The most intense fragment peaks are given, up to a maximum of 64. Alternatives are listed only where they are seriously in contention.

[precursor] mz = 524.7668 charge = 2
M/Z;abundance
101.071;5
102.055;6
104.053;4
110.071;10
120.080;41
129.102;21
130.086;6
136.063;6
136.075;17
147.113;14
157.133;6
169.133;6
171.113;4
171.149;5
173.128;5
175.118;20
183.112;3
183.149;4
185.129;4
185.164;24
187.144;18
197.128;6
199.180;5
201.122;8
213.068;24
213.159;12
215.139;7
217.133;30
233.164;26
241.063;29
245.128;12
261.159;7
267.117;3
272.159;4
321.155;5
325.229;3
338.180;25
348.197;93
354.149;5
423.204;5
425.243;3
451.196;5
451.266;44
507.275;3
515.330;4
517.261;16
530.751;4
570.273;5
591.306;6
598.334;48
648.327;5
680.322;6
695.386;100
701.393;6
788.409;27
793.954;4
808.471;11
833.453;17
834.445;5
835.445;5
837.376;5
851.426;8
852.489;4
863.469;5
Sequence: C(pyrocam)PLPFLYR
How sure: 75%
Runners-up: other, probability 25%
Neutral mass: 1047.519 Da
Fragment ions: 120.080 is immonium F; 136.075 is immonium Y; 175.118 is y1; 213.068 is a2; 217.133 is int(PF-CO); 233.164 is int(FL-CO); 241.063 is b2; 245.128 is int(PF); 261.159 is int(FL); 321.155 is y2-NH3; 338.180 is y2; 348.197 is y5++; 354.149 is b3; 423.204 is a4; 451.196 is b4; 451.266 is y3; 598.334 is y4; 695.386 is y5; 808.471 is y6

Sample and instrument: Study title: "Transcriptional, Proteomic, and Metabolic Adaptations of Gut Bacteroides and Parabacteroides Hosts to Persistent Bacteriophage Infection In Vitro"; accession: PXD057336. The protease here was trypsin. Precursors were fragmented using HCD; instrument: Orbitrap Exploris 480.